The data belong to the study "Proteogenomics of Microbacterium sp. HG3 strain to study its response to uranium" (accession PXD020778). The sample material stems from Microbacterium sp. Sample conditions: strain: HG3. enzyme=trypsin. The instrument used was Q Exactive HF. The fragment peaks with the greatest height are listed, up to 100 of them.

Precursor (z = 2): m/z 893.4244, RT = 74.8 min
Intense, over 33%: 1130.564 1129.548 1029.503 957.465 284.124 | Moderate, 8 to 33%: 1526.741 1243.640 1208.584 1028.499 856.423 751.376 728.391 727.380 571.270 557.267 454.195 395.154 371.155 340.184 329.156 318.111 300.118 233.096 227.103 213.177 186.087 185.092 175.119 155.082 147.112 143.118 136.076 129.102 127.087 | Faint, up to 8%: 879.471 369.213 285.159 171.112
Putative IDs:
1) MEGPEITATEAVLDN(-17.03)GR [75%]
2) anything else [25%]
Observed mass: 1784.834 Da
Assignments: {"y1": 175.119, "a2": 233.096, "EGP internal": 284.124, "b3": 318.111, "y3": 329.156, "PEI internal": 340.184, "y5": 557.267, "y7": 727.380, "y8": 856.423, "y9": 957.465, "y10": 1028.499, "y10 isotope": 1029.503, "y11": 1129.548}